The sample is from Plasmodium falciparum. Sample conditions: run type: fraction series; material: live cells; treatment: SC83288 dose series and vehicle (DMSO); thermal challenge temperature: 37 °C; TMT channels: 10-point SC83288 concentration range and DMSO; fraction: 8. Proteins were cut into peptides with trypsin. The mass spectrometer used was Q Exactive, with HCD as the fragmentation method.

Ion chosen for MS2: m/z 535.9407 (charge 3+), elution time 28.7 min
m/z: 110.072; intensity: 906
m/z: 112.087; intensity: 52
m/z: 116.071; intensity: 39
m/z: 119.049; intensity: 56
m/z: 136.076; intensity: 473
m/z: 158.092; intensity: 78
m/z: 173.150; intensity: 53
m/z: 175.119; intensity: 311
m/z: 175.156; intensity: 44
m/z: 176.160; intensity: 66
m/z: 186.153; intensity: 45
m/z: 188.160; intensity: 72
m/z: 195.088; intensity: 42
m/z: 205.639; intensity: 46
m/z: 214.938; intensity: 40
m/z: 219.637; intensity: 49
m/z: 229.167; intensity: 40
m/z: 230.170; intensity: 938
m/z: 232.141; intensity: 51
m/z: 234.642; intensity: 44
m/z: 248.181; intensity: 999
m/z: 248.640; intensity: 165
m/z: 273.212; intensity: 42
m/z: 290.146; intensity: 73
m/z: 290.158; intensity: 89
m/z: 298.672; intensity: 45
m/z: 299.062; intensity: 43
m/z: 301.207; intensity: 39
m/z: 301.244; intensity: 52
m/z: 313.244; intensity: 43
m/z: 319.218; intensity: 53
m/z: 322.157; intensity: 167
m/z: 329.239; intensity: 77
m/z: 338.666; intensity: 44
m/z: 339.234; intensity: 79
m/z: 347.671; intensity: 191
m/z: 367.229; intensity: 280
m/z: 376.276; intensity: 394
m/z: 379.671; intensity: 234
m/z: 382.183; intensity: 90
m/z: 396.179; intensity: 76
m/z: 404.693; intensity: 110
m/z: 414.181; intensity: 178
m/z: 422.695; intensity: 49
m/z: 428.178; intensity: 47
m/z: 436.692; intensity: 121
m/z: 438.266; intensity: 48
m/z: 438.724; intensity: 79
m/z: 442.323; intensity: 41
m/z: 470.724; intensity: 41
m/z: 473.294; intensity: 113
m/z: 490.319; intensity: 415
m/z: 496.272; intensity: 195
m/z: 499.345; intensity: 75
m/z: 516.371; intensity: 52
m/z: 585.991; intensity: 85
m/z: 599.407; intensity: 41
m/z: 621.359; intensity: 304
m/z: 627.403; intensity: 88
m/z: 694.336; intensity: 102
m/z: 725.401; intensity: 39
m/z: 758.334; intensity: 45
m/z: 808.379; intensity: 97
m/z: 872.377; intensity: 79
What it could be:
1. [TMT6plex]-HEM[Oxidation]DNIMNK[TMT6plex]: 99%
Mods: a TMT 6/10/11-plex tag on the N-terminus, oxidation on M3 and a TMT 6/10/11-plex tag on K9
Molecular formula: C61[13C]8H114N16[15N]2O21S2
Calculated monoisotopic mass: 1604.8056 Da
Share of listed intensity explained: 51%
Cleavages seen: 8 of 8
Precursor neutral mass: 1604.800 Da
Order not shown by the fragments: none
Marked peaks:
110.07 → immonium H
230.17 → intact tag
248.64 → b2++
322.16 → b3++
339.23 → a1
367.23 → b1
376.28 → y1
379.67 → b4++
428.18 → b5-NH3++
436.69 → b5++
473.29 → y2-NH3
490.32 → y2
496.27 → b2
621.36 → y3
694.34 → b4-CH4SO
758.33 → b4
808.38 → b5-CH4SO
872.38 → b5